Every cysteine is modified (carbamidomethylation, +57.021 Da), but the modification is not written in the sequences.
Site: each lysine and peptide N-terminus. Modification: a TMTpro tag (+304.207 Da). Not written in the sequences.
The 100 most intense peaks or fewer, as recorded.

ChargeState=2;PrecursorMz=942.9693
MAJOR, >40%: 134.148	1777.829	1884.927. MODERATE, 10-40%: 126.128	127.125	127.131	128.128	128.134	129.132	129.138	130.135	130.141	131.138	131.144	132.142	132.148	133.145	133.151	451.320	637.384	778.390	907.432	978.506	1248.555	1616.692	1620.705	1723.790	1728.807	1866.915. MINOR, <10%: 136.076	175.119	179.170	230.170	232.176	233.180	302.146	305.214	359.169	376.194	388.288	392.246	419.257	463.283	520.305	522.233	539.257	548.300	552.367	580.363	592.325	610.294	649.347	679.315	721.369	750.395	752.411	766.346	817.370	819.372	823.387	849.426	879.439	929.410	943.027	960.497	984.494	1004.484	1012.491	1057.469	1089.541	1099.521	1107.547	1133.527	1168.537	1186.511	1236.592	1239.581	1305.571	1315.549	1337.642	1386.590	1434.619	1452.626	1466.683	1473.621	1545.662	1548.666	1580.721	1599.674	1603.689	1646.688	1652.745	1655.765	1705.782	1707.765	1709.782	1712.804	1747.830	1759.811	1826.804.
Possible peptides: {"NETEEPEDGEK": "99%"}
Modified residues: only the fixed ones; Molecular formula: C66[13C]14H127N15[15N]4O32; Intensity explained: 68%; Backbone bonds with an ion: 10 of 10; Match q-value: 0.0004; Protein match: Repressor of yield of DENV protein (CUNH19orf66, A0A9F2N902); Taxon: Python bivittatus; Precursor neutral mass: 1883.924 Da
Matched peaks: parent+ (1884.927) | reporter ion (134.148) | reporter ion (128.128) | reporter ion (133.151) | reporter ion (131.138) | reporter ion (133.145) | reporter ion (127.125) | reporter ion (132.142) | reporter ion (130.141) | reporter ion (132.148) | y6+ (978.506) | b5+ (907.432) | reporter ion (131.144) | reporter ion (129.138) | reporter ion (129.132) | reporter ion (130.135) | reporter ion (128.134) | y3+ (637.384) | reporter ion (127.131) | reporter ion (126.128) | b8+ (1248.555) | b4+ (778.390) | y1+ (451.320) | b2+ (548.300) | tag ion (305.214) | b1+ (419.257) | y4+ (752.411) | b10+ (1434.619) | y7+ (1107.547) | a5+ (879.439) | b3+ (649.347) | b7+ (1133.527) | y9+ (1337.642) | y8+ (1236.592) | a2+ (520.305) | y7-H2O+ (1089.541) | y10+ (1466.683) | a4+ (750.395) | y6-H2O+ (960.497) | y2+ (580.363) | b6+ (1004.484) | b9+ (1305.571)

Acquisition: This sample is of Python bivittatus origin. Conditions of this sample: material: heart ventricle tissue; mixed: pooled feeding timepoints (TMT multiplex). Proteins were proteolysed with trypsin. Run on Q Exactive HF-X. Fragment peaks have been charge-reduced to 1+ wherever their charge could be determined.